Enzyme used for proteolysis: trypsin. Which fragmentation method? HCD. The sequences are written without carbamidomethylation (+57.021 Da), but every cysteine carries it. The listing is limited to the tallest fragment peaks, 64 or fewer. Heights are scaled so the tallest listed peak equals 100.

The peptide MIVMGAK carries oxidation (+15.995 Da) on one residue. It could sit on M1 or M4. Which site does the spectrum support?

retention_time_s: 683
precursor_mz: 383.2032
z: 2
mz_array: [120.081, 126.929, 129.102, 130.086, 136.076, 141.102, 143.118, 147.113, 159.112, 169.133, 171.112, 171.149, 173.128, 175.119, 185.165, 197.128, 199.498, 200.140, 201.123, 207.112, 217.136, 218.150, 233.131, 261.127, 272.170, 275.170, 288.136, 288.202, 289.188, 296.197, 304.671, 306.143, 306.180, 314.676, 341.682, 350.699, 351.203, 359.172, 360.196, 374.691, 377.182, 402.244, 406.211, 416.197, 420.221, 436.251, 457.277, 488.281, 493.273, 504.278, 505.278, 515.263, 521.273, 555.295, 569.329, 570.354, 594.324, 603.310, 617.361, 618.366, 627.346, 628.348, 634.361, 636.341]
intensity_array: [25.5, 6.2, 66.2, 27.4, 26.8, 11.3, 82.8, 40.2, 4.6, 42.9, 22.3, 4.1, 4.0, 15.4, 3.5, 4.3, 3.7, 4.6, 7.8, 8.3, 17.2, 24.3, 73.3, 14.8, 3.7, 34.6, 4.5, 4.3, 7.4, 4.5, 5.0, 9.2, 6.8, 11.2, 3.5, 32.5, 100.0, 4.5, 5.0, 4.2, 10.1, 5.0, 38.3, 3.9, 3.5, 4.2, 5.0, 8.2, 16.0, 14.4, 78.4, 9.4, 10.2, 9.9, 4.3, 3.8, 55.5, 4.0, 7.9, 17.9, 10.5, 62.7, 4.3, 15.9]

y4 at 406.211, y5 at 505.278 and y6 at 618.366: consistent with M1, not with M4. The location is M1: M[Oxidation]IVMGAK.

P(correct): 99%
Peak identities: 129.10 [y1-H2O]; 130.09 [y1-NH3]; 147.11 [y1]; 197.13 [b2-CH4SO]; 200.14 [y2-H2O]; 201.12 [y2-NH3]; 218.15 [y2]; 233.13 [a2]; 261.13 [b2]; 275.17 [y3]; 288.14 [int(VMG)]; 296.20 [b3-CH4SO]; 351.20 [parent-CH4SO^2+]; 359.17 [int(VMGA)]; 360.20 [b3]; 374.69 [parent-NH3^2+]; 406.21 [y4]; 505.28 [y5]; 555.30 [b6-CH4SO]; 618.37 [y6]